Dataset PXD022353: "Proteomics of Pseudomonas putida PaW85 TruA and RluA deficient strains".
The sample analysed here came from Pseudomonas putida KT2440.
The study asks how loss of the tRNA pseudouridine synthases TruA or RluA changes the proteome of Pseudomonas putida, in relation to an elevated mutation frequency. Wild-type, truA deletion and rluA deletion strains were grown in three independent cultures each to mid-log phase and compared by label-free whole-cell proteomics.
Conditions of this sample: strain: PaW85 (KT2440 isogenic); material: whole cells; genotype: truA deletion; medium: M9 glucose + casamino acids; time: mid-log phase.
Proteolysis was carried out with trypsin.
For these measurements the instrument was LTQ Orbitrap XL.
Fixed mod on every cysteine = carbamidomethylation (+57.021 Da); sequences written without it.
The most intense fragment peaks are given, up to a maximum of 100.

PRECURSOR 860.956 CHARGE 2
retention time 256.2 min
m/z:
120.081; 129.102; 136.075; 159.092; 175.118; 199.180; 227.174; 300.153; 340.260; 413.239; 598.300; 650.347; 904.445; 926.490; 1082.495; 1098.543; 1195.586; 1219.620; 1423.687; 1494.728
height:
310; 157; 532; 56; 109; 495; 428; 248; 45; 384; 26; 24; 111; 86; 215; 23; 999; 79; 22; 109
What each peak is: 175.118 (y1+ +R); 650.347 (y5+); 926.490 (y7+ +YL); 1098.543 (y9+ +GD); 1195.586 (y10+ +P); 598.300 (y10++); 1423.687 (y12+ +DL); 1494.728 (y13+ +A); 227.174 (b2+ +II); 413.239 (b4+ +AD); 199.180 (a2+); 300.153 (internal-IAD); 120.081 (imm(F)); 136.075 (imm(Y)); 159.092 (imm(W))
Peptide matches:
1. IIADLPGDYLAWFAR, less likely
2. LIADLPGDYLAWFAR, less likely
3. ILADLPGDYLAWFAR, less likely
The I/L forms fit the peaks equally well.